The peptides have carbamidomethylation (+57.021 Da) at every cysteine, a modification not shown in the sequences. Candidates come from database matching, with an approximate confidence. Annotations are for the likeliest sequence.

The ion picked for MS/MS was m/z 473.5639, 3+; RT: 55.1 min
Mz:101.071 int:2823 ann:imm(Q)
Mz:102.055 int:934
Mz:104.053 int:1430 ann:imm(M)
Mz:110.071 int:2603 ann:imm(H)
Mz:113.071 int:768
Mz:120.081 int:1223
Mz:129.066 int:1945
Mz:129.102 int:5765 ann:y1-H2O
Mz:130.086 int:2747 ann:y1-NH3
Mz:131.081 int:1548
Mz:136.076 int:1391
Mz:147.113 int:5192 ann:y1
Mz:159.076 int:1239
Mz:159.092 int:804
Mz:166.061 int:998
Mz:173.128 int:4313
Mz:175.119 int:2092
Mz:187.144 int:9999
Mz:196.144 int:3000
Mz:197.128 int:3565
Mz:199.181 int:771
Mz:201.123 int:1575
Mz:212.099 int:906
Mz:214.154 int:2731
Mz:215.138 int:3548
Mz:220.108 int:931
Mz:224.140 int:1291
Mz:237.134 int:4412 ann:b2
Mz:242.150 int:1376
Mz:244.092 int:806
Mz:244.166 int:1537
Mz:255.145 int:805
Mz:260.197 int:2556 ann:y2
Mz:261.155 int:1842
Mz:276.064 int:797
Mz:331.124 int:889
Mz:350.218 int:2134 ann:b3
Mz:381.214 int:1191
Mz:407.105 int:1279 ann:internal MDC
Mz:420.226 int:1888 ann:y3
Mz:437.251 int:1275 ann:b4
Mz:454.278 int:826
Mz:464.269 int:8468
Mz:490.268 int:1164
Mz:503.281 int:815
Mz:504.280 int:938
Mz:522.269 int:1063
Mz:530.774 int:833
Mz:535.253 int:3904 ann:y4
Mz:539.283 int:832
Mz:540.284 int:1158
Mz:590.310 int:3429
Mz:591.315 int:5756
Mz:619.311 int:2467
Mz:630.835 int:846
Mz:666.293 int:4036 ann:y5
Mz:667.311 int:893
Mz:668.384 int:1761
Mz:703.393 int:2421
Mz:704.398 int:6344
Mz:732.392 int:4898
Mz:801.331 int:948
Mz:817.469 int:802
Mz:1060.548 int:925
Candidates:
1) VHISQSTMDCLK | 99%
Modifications: only the fixed ones | Theoretical neutral mass: 1417.6694 Da | Bond coverage: 8 of 11 | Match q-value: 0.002 | Order not fixed by the main ion series: V1-H2, Q5-T7

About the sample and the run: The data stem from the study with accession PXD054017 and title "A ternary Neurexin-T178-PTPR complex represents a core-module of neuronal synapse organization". Species listed for the study: Mus musculus and Rattus norvegicus. Multi-epitope affinity purifications with many antibodies against synaptic proteins, using solubilized mouse brain membranes, were analysed by label-free MS to map trans-synaptic protein networks; IgG and target-knockout APs serve as negative controls. Knockdown of the tetraspanin T178B in cultured neurons tested its role in the Neurexin-T178-PTPR core module. Recorded for this sample: material: brain membrane fraction; treatment: none (input membranes); method: Q Exactive HF-X, HCD top25. Protease: trypsin. The method of fragmentation was HCD.